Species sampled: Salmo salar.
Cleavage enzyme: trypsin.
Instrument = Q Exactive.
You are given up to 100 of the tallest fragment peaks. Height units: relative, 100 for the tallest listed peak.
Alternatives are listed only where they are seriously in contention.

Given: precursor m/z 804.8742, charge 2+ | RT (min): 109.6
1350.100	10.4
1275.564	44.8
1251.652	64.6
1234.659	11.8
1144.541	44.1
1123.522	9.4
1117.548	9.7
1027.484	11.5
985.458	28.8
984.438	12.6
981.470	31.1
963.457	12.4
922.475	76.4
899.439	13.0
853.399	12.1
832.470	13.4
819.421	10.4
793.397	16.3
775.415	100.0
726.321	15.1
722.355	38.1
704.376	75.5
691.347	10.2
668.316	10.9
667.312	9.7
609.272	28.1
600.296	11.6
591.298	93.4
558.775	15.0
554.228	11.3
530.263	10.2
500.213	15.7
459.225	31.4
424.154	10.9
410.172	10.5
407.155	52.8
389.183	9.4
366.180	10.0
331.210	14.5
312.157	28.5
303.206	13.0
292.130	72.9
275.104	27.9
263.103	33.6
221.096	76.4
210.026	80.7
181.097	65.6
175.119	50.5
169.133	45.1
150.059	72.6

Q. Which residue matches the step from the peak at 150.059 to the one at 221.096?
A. Gap: 71.037 | Match: alanine (A) | Residue mass: 71.037

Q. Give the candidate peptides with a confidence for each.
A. {"YQDFLGKEYMIAM": 0.99}

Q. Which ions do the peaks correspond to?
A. 150.059 is y1, 221.096 is y2, 275.104 is b2-NH3, 292.130 is b2, 407.155 is b3, 424.154 is internal-EYM, 554.228 is b4, 667.312 is b5, 963.457 is b8-H2O, 981.470 is b8, 1144.541 is b9, 1275.564 is b10

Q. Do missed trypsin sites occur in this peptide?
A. 1; cleavage was missed after K7.

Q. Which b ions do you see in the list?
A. b2, b3, b4, b5, b8, b9 and b10.

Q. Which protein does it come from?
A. Serotransferrin-1 (tf1, P80426), residues 652 to 664 (shared; other genes: 3).

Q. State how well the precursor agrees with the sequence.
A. The deviation from the calculated m/z of 804.8755 is -1.6 ppm.